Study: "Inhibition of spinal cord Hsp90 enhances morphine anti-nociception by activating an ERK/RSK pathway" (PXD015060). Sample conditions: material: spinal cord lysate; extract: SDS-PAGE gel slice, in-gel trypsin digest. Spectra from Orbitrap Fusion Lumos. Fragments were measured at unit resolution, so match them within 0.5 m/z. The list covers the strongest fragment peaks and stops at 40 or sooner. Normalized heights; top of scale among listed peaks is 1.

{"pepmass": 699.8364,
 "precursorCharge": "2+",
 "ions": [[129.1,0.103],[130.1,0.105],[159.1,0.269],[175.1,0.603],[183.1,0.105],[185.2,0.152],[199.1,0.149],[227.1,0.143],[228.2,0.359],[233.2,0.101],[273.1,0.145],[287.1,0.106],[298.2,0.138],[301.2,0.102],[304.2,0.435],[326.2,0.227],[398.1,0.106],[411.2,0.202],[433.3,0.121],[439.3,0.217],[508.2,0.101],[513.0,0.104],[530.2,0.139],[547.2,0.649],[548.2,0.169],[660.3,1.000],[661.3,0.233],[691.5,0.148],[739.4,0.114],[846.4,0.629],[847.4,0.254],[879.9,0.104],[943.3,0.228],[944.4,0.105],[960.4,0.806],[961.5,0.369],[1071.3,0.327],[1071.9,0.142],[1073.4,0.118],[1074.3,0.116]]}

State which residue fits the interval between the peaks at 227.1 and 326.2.
The residue mass of valine (V) is 99.1, which matches the gap of 99.1.

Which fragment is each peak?
175.1	y1
304.2	y2
433.3	y3
547.2	y4
660.3	y5
846.4	y6
960.4	y7
1073.4	y8
227.1	b2
326.2	b3
439.3	b4
739.4	b6
287.1	y2-NH3
530.2	y4-NH3
199.1	a2
298.2	a3
411.2	a4
159.1	imm. W
548.2	y4 13C
661.3	y5 13C
847.4	y6 13C
961.5	y7 13C

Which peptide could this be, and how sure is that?
#1 [-17.0265]-QDVLNWLNEER [high]

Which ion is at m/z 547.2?
m/z 547.2 is due to y4, that is, the last 4 residues (NEER), charge 1+.

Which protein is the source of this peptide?
Serine/threonine-protein phosphatase 6 regulatory subunit 3 (Ppp6r3, Q922D4), residues 180 to 190.

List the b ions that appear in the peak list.
b2, b3, b4 and b6.

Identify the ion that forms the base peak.
m/z 660.3 is y5: the last 5 residues (LNEER), charge 1+.